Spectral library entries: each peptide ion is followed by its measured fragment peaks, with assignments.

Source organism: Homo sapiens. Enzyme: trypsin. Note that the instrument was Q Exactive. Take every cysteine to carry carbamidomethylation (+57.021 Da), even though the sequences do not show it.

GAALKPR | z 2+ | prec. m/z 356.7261
140.0698	3	?
143.1172	2	?
147.1126	5	?
155.0816	3	?
157.1334	4	?
158.0920	2	y1-NH3
159.0762	14	?
167.0813	11	?
168.0644	2	?
173.1275	2	?
175.1187	19	y1
185.0914	6	?
187.1441	3	?
195.0761	22	?
200.1026	7	b3
203.1016	2	?
209.1023	2	?
212.1014	3	?
213.0867	17	?
215.1376	3	?
223.0707	3	?
230.1132	13	?
231.0964	7	?
241.0812	14	?
242.1848	3	int LK
255.1449	5	y2-NH3
272.1716	41	y2
285.1900	2	?
296.1251	3	?
301.1500	7	?
306.1059	2	?
313.1483	2	?
324.1165	3	?
330.5208	2	?
341.1460	4	?
359.2379	31	?
381.1396	6	?
383.2375	2	y3-NH3
400.2657	48	y3
412.1807	2	?
452.1762	4	?
487.3187	2	?
491.2550	2	?
501.2632	4	?
501.3377	2	?
513.3506	57	y4
517.3071	2	?
531.3175	2	?
581.2836	2	?
584.3865	88	y5
604.2997	5	?
618.3550	4	?
655.4240	40	y6
660.3655	3	?
677.4061	2	?
712.4444	100	parent
715.3942	9	?
741.3585	3	?
795.4803	7	?
813.4929	63	?
906.5098	4	?
924.5256	14	?
1017.5324	3	?
1035.5511	4	?
Conf.: secure, 99%